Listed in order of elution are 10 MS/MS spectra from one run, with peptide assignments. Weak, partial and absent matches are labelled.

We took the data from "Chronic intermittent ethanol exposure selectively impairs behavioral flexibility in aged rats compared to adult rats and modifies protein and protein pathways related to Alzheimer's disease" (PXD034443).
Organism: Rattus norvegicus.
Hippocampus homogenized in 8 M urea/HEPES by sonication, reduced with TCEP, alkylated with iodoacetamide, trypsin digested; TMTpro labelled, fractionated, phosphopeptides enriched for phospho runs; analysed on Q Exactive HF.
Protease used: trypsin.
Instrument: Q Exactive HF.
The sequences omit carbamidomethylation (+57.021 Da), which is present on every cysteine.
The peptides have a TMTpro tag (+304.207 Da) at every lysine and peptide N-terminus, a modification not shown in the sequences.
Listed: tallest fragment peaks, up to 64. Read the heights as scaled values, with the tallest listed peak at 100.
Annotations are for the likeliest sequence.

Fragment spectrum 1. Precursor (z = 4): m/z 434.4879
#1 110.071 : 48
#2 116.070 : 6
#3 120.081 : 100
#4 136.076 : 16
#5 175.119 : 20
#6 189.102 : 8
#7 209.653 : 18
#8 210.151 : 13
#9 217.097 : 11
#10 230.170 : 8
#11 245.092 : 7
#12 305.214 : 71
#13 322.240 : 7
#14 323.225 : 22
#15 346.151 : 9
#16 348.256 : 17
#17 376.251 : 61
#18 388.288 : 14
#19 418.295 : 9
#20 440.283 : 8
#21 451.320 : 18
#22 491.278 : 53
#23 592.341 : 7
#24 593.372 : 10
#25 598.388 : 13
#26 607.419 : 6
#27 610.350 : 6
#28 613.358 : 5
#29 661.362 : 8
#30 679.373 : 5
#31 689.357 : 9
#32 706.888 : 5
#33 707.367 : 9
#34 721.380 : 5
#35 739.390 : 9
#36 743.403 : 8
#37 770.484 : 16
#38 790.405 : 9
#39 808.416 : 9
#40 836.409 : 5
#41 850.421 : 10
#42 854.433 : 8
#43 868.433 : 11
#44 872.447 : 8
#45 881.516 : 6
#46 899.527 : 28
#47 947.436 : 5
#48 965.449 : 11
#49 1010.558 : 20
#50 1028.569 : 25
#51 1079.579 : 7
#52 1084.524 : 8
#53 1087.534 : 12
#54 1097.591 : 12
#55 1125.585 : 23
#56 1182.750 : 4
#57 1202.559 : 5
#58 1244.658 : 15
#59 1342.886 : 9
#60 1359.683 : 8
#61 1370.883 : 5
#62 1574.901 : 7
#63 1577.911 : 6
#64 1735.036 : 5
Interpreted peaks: 120.081 (immonium F), 136.076 (immonium Y), 175.119 (y1), 189.102 (internal FS[Dehydrated]-CO), 217.097 (internal FS[Dehydrated]), 305.214 (whole tag), 348.256 (a1), 376.251 (b1), 491.278 (b2), 607.419 (y2), 610.350 (a3), 679.373 (a4), 689.357 (b4-H2O), 707.367 (b4), 770.484 (y3), 808.416 (a5), 836.409 (b5), 881.516 (y4-H2O), 899.527 (y4), 947.436 (b6-H2O), 965.449 (b6), 1010.558 (y5-H2O), 1028.569 (y5), 1079.579 (y6-H2O), 1097.591 (y6), 1244.658 (y7), 1359.683 (y8)
Proposed peptide: ADFS[Dehydrated]EEYKR, 90%
Calculated mass: 1733.9234 Da | Mass error: -0.5 ppm

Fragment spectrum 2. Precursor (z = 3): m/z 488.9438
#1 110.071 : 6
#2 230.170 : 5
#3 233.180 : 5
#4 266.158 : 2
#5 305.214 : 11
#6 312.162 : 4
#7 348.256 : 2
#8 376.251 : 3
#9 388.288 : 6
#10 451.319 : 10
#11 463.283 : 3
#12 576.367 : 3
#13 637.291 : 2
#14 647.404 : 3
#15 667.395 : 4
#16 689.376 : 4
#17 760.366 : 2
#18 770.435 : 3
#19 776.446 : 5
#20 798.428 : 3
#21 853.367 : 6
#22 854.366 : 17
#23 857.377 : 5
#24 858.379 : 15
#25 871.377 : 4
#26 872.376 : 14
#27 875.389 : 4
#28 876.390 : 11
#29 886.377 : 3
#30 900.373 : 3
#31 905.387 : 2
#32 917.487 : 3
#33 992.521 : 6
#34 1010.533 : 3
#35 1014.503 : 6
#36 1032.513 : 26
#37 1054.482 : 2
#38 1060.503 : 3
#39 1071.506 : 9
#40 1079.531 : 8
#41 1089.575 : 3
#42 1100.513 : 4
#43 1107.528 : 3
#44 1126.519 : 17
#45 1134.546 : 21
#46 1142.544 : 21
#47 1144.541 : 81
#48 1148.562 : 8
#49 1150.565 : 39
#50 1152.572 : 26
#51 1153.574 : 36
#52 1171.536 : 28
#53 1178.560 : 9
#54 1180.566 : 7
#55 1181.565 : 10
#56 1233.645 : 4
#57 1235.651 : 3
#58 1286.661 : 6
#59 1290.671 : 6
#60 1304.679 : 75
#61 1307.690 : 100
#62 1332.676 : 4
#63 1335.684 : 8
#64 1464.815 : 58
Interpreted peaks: 305.214 (whole tag), 348.256 (a1), 376.251 (b1), 451.319 (y1), 463.283 (b2), 576.367 (b3), 647.404 (b4), 667.395 (y3), 770.435 (a5), 798.428 (b5), 1014.503 (b7), 1089.575 (y7), 1464.815 (prec)
Proposed peptide: ASLAETDK + a sodium ion in place of a proton (+21.982 Da) (site open), 40%

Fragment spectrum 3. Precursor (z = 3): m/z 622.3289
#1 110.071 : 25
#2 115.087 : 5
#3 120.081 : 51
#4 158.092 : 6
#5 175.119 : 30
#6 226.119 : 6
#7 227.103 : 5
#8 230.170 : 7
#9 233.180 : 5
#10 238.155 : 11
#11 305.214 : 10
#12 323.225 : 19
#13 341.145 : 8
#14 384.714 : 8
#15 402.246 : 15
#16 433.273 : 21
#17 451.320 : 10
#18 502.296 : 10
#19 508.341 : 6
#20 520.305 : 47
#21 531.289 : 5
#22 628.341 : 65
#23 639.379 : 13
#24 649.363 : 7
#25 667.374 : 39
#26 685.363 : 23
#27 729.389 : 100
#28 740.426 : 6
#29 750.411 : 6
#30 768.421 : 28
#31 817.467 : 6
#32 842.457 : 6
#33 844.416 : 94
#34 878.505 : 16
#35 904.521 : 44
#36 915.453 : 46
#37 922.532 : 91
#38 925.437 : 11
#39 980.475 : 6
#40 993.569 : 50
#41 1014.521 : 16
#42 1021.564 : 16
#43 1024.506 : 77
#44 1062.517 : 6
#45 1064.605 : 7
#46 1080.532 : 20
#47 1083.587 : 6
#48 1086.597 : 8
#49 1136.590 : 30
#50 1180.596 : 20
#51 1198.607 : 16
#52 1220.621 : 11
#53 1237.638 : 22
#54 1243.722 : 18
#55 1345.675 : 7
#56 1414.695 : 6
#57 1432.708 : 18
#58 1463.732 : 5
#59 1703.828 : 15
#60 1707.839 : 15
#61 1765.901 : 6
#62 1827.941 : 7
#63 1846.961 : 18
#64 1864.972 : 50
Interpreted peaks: 120.081 (immonium F), 158.092 (y1-NH3), 175.119 (y1), 227.103 (internal PE), 305.214 (whole tag), 341.145 (internal PEN), 402.246 (y3), 433.273 (b1), 502.296 (b2-H2O), 520.305 (b2), 531.289 (y4), 628.341 (y5), 639.379 (a3), 649.363 (b3-H2O), 667.374 (b3), 729.389 (y6), 740.426 (a4), 750.411 (b4-H2O), 768.421 (b4), 844.416 (y7), 915.453 (y8), 993.569 (a7), 1014.521 (y9), 1021.564 (b7), 1080.532 (y10-NH3), 1136.590 (b8), 1180.596 (y11-H2O), 1198.607 (y11), 1220.621 (b9-NH3), 1237.638 (b9), 1345.675 (y12), 1414.695 (y13-H2O), 1432.708 (y13), 1463.732 (b11), 1864.972 (prec)
Proposed peptide: QSFTT[Dehydrated]VADTPENLR, 90%
Calculated mass: 1863.9651 Da | Mass error: -0.1 ppm

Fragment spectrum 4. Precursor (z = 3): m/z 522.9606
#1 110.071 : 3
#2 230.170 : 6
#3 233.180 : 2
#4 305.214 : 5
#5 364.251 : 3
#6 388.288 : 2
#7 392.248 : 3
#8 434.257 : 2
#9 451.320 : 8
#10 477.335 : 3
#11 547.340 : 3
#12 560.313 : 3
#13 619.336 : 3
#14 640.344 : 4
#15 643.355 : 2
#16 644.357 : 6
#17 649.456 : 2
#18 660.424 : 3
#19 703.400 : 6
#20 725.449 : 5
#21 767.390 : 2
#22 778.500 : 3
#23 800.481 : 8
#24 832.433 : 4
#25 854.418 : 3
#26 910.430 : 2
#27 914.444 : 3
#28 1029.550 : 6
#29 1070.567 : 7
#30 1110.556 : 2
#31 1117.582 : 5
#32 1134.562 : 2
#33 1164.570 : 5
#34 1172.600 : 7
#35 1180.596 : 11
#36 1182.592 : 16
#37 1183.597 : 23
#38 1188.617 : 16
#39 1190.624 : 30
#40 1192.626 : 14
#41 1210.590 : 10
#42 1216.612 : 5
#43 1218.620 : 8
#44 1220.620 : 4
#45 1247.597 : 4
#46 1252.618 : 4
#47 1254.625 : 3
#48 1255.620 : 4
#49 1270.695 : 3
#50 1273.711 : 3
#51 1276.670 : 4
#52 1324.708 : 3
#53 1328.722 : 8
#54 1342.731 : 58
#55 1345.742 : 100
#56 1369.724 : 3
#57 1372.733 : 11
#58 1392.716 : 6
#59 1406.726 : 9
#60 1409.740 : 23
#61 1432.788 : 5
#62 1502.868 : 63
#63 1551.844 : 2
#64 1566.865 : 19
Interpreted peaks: 305.214 (whole tag), 364.251 (a1), 392.248 (b1), 451.320 (y1), 477.335 (a2), 649.456 (y3), 767.390 (b4), 800.481 (y4), 854.418 (b5-CH4SO), 1566.865 (prec)
Proposed peptide: SLM[Oxidation]DEVVK with a sodium ion in place of a proton (+21.982 Da); the site is not settled, 30%

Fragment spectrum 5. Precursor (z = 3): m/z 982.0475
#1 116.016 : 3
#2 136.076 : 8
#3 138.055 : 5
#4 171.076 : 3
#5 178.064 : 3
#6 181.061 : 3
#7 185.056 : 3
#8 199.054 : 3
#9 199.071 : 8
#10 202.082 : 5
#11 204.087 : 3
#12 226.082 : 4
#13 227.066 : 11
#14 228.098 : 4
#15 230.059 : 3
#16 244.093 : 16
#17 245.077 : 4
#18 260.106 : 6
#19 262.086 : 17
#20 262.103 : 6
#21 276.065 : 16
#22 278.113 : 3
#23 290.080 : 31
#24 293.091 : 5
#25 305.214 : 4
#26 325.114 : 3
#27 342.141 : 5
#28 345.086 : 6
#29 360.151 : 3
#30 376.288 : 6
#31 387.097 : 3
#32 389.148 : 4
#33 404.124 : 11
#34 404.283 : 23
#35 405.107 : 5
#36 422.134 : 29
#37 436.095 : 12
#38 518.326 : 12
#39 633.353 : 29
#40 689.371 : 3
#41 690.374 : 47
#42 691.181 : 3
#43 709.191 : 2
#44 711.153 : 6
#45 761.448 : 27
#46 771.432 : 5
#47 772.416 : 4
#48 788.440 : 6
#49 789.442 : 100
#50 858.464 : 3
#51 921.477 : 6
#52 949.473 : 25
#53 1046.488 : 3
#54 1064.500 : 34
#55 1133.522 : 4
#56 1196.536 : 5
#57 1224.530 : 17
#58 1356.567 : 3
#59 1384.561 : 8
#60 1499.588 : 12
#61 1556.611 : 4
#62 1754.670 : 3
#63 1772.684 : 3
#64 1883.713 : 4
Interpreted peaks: 136.076 (immonium Y), 202.082 (internal NS), 244.093 (y2-H2O), 245.077 (y2-NH3), 260.106 (internal VC), 262.086 (internal CE-CO), 262.103 (y2), 276.065 (internal CD), 278.113 (internal YN), 290.080 (internal CE), 305.214 (whole tag), 360.151 (internal NSGT), 376.288 (a1), 389.148 (internal VCE), 404.124 (y3-H2O), 404.283 (b1), 405.107 (y3-NH3), 422.134 (y3), 436.095 (internal CDC), 518.326 (b2), 633.353 (b3), 690.374 (b4), 761.448 (a5), 771.432 (b5-H2O), 772.416 (b5-NH3), 789.442 (b5), 921.477 (a6), 949.473 (b6), 1046.488 (b7-H2O), 1064.500 (b7), 1196.536 (a8), 1224.530 (b8), 1356.567 (a9), 1384.561 (b9), 1499.588 (b10), 1556.611 (b11), 1754.670 (b13-H2O), 1772.684 (b13), 1883.713 (b14-H2O)
Proposed peptide: VNDGVCDCCDGTDEYNSGTVCEN, 99%
Calculated mass: 2943.1224 Da | Mass error: -0.6 ppm

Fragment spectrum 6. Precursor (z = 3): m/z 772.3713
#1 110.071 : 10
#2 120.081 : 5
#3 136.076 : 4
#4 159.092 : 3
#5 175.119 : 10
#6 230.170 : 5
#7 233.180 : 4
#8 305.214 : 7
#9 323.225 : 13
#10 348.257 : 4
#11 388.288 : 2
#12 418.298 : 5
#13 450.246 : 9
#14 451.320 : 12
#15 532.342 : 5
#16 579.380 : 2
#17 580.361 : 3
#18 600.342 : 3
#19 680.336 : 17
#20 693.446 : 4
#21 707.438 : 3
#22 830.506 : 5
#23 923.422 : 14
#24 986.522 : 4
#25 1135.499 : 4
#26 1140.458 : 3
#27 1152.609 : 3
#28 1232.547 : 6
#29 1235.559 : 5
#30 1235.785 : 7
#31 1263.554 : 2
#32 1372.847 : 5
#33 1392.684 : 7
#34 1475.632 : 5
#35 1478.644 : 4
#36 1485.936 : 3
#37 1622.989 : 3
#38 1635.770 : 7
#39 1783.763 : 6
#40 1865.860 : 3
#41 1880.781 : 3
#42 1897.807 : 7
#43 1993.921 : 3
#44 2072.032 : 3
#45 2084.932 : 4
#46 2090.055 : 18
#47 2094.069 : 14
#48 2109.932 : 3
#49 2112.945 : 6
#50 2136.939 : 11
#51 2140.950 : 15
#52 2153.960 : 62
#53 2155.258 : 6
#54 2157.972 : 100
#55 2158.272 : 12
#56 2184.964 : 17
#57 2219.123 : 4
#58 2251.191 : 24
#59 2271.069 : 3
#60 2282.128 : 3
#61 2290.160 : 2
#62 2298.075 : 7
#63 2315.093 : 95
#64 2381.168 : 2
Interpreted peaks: nothing assigned
Proposed peptide: not identified

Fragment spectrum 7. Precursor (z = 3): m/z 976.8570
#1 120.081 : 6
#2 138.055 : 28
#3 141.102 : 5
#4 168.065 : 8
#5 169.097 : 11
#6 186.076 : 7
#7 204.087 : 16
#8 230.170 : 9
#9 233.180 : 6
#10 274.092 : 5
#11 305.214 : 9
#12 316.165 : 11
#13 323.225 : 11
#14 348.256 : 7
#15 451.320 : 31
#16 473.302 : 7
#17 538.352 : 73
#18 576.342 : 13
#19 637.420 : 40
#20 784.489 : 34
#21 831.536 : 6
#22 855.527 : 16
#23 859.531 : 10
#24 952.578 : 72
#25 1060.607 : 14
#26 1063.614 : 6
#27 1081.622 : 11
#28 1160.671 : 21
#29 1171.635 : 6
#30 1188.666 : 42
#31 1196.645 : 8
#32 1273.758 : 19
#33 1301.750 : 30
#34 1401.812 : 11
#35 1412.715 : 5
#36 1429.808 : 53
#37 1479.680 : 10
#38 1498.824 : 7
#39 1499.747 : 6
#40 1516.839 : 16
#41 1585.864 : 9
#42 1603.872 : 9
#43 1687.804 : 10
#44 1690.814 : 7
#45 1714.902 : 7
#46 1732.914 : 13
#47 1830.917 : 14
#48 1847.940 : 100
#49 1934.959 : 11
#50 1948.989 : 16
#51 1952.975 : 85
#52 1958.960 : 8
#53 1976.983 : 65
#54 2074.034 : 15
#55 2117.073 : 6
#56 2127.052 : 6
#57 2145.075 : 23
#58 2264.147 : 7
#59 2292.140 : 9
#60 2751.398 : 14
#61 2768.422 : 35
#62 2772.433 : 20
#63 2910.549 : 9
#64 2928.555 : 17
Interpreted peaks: 120.081 (immonium F), 141.102 (internal PA-CO), 169.097 (internal PA), 305.214 (whole tag), 316.165 (internal PAF), 451.320 (y1), 538.352 (y2), 576.342 (b2), 637.420 (y3), 784.489 (y4), 831.536 (a5), 855.527 (y5), 859.531 (b5), 952.578 (y6), 1060.607 (b7), 1063.614 (y7-H2O), 1081.622 (y7), 1160.671 (a8), 1171.635 (b8-NH3), 1188.666 (b8), 1196.645 (y8), 1273.758 (a9), 1301.750 (b9), 1401.812 (a10), 1412.715 (y10), 1429.808 (b10), 1498.824 (b11-H2O), 1499.747 (y11), 1516.839 (b11), 1585.864 (b12-H2O), 1603.872 (b12), 1714.902 (b13-H2O), 1732.914 (b13), 1830.917 (b14-NH3), 1847.940 (b14), 1948.989 (a15), 1958.960 (b15-H2O), 1976.983 (b15), 2074.034 (b16), 2117.073 (a17), 2127.052 (b17-H2O), 2145.075 (b17), 2264.147 (a18), 2292.140 (b18), 2928.555 (prec)
Proposed peptide: RN[Deamidated]GLLSNQLQSSEDEPAFVSK, 98%
Calculated mass: 2927.5486 Da | Mass error: +0.2 ppm

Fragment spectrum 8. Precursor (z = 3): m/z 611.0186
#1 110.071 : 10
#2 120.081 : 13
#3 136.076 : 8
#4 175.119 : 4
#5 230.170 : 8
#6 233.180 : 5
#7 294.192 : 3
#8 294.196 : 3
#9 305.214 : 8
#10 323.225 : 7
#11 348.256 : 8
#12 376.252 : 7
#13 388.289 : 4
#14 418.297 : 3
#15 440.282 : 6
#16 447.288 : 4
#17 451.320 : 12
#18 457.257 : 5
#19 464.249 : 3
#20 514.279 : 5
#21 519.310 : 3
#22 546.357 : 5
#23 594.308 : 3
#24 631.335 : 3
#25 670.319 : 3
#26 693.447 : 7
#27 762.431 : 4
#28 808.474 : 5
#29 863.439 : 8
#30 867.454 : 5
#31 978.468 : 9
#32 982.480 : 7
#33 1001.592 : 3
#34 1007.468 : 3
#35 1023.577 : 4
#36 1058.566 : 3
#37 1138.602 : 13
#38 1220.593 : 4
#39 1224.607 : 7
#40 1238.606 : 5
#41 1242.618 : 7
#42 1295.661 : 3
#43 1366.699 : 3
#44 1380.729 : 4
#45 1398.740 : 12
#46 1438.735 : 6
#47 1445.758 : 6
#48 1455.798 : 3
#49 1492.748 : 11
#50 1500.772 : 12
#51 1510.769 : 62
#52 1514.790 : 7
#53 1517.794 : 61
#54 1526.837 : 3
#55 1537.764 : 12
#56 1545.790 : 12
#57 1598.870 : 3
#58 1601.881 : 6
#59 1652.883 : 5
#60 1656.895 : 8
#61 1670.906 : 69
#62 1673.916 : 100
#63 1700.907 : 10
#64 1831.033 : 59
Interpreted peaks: 305.214 (whole tag), 348.256 (a1), 376.252 (b1), 447.288 (b2), 451.320 (y1), 546.357 (b3), 693.447 (y3), 808.474 (y4), 1023.577 (b7), 1058.566 (y6), 1138.602 (b8), 1380.729 (b10), 1455.798 (y10), 1831.033 (prec)
Proposed peptide: AAVQVLDDIEK plus a sodium ion in place of a proton (+21.982 Da), site not determined, 40%

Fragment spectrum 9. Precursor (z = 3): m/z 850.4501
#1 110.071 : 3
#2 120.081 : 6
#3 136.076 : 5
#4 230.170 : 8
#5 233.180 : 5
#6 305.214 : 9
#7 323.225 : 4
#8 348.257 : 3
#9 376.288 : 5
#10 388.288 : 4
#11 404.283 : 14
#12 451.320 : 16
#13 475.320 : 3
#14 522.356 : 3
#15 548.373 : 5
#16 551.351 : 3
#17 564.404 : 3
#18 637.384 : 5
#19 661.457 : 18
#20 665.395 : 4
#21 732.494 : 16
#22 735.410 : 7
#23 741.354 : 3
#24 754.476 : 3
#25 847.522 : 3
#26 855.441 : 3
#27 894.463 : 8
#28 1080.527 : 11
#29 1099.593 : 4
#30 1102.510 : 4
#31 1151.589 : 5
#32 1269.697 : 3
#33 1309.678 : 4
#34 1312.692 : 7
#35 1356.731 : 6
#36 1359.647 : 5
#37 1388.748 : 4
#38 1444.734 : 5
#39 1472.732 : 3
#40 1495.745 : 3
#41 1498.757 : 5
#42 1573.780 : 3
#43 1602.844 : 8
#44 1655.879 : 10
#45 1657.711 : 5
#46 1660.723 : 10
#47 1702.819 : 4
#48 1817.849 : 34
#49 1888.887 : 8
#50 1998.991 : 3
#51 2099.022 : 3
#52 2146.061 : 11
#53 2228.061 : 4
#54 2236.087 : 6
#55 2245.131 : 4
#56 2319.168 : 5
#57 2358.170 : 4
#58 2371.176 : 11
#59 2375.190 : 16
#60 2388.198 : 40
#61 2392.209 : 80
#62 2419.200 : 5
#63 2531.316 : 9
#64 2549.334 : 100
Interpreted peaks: nothing assigned
Proposed peptide: none found

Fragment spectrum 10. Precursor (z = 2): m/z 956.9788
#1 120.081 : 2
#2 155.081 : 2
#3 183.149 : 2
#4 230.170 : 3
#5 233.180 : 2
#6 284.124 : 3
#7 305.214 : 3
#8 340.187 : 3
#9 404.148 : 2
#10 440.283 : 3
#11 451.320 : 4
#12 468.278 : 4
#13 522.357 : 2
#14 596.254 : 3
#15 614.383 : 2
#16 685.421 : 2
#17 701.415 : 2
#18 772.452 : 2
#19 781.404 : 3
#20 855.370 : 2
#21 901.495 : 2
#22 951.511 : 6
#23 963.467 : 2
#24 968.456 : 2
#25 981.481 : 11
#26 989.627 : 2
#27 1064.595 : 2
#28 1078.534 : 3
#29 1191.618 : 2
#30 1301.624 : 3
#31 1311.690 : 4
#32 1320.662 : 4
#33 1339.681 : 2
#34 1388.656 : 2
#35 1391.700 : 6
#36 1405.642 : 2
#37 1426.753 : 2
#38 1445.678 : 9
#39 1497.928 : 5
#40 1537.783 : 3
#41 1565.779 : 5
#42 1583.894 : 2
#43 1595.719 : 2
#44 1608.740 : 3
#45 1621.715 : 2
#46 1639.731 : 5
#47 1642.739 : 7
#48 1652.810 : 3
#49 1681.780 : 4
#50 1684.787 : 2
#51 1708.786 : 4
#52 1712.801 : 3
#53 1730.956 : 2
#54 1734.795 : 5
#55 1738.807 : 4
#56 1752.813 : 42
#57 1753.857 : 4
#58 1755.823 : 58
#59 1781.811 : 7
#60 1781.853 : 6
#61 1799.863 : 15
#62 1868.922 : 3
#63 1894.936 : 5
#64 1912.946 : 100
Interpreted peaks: 305.214 (whole tag), 440.283 (a1), 468.278 (b1), 596.254 (y5), 855.370 (y8), 968.456 (y9), 1301.624 (y12), 1388.656 (y13), 1445.678 (y14), 1537.783 (a12), 1565.779 (b12), 1652.810 (b13), 1753.857 (a14), 1781.853 (b14), 1912.946 (prec)
Proposed peptide: YGSGYLLASTPESEL, carrying a sodium ion in place of a proton (+21.982 Da) at an undetermined site, 40%